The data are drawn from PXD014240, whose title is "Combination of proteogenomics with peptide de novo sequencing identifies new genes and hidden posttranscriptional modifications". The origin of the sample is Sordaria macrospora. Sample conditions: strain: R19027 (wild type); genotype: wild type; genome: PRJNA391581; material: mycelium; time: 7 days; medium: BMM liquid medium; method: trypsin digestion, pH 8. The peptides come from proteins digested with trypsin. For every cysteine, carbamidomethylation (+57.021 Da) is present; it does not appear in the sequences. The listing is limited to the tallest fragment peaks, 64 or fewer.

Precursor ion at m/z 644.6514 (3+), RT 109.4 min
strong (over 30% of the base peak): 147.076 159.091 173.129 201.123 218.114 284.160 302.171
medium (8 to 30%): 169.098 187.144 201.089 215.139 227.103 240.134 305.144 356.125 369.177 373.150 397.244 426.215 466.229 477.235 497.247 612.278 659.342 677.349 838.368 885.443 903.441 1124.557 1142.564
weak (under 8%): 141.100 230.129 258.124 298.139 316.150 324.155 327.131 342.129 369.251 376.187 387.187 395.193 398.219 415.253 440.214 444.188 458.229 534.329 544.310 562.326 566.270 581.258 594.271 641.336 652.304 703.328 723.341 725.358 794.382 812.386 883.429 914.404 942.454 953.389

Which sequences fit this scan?
SLTLFDPEPAAWADLSAQ
Assignment confidence: confident

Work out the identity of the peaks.
147.076 [y1] | 173.129 [a2] | 159.091 [immonium W] | 218.114 [y2] | 201.123 [b2] | 284.160 [b3-H2O] | 302.171 [b3] | 397.244 [b4-H2O] | 612.278 [int PAAWAD] | 227.103 [int PE] | 240.134 [int PAA] | 187.144 [int LT-CO] | 215.139 [int LT] | 373.150 [int WAD] | 903.441 [b8] | 885.443 [b8-H2O] | 659.342 [b6-H2O] | 466.229 [int PEPAA] | 677.349 [b6] | 169.098 [int PA] | 477.235 [int TLFD] | 305.144 [y3] | 201.089 [y2-NH3] | 426.215 [int PAAW] | 369.177 [int EPAA] | 1142.564 [b11] | 1124.557 [b11-H2O] | 497.247 [int PAAWA] | 395.193 [int PEPA] | 544.310 [b5-H2O] | 298.139 [int EPA] | 562.326 [b5] | 258.124 [int AW] | 415.253 [b4] | 444.188 [int AWAD] | 342.129 [int DPE] | 376.187 [int LFD] | 652.304 [int PEPAAW] | 387.187 [int ADLS] | 141.100 [int PA-CO] | 230.129 [int AW-CO] | 324.155 [int PEP] | 316.150 [int DLS] | 534.329 [a5]

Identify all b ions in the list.
b2, b3, b4, b5, b6, b8 and b11.

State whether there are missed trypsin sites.
Count: 0.